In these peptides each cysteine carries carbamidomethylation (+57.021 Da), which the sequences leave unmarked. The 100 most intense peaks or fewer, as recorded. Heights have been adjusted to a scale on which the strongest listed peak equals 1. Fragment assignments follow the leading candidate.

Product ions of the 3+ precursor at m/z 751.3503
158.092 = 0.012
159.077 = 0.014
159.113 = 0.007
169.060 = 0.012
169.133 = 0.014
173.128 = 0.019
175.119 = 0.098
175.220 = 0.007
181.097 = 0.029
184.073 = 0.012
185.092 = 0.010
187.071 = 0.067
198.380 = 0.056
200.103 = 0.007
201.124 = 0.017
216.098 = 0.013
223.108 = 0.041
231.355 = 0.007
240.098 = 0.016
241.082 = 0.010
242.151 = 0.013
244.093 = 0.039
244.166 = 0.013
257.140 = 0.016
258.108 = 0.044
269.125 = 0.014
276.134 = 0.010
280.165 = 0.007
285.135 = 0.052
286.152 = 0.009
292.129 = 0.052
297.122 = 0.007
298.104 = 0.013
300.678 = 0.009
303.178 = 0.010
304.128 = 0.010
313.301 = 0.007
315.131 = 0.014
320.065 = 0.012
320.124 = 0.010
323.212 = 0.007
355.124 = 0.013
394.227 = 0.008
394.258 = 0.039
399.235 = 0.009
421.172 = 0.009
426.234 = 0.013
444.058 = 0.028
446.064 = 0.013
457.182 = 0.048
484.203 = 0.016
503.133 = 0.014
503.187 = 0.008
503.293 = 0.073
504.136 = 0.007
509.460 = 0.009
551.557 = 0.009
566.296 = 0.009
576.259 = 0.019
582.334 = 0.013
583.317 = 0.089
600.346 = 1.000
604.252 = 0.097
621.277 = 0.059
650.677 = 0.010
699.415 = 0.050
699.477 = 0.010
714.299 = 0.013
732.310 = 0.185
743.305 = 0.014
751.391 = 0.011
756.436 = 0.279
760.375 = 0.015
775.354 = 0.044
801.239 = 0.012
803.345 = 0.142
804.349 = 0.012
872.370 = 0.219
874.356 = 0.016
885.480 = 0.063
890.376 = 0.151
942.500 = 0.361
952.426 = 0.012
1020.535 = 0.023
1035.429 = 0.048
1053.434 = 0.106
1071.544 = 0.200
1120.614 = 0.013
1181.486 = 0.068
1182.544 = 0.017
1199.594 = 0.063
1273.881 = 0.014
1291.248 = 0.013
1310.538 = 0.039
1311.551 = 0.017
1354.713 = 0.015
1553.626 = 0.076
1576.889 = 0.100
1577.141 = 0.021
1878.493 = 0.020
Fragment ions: 600.346 y5 | 942.500 y9 | 756.436 y7 | 872.370 b8-H2O | 1071.544 y10 | 732.310 b6 | 890.376 b8 | 803.345 b7 | 1053.434 b9 | 175.119 y1 | 604.252 b5 | 583.317 y5-NH3 | 1553.626 b14 | 503.293 y4 | 187.071 int EG | 885.480 y8 | 1199.594 y11 | 285.135 b2 | 292.129 int YQ | 699.415 y6 | 457.182 b4 | 1035.429 b9-H2O | 775.354 a7 | 258.108 int QE | 244.093 int GEG | 1310.538 b11 | 576.259 a5 | 173.128 int SL-CO | 1311.551 b11+i | 201.124 int SL | 240.098 int QE-H2O | 257.140 a2 | 315.131 int QEG | 159.077 int AS | 582.334 y5-H2O | 714.299 b6-H2O | 242.151 int LQ | 426.234 int PSLQ | 804.349 b7+i | 169.060 int EG-H2O | 158.092 y1-NH3 | 276.134 int FQ | 185.092 int PS | 303.178 y2 | 320.124 int FGD | 399.235 y3-NH3 | 300.678 y5^2 | 421.172 int YQE | 286.152 y2-NH3 | 200.103 int QA | 297.122 int QEG-H2O
Putative peptide: HFGDFQASYQEGEGVPSLQR
Estimated confidence: very high, 99%
Other candidates: none in contention
Monoisotopic mass: 2251.0294 Da
Matched intensity: 81%
Bond coverage: 16 of 19
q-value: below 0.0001
Organism: Schistosoma mansoni

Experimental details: This sample is of Schistosoma mansoni origin. Sample details: material: esophageal fragment; time: adult, 45 days after mouse infection. Digestion protease: trypsin.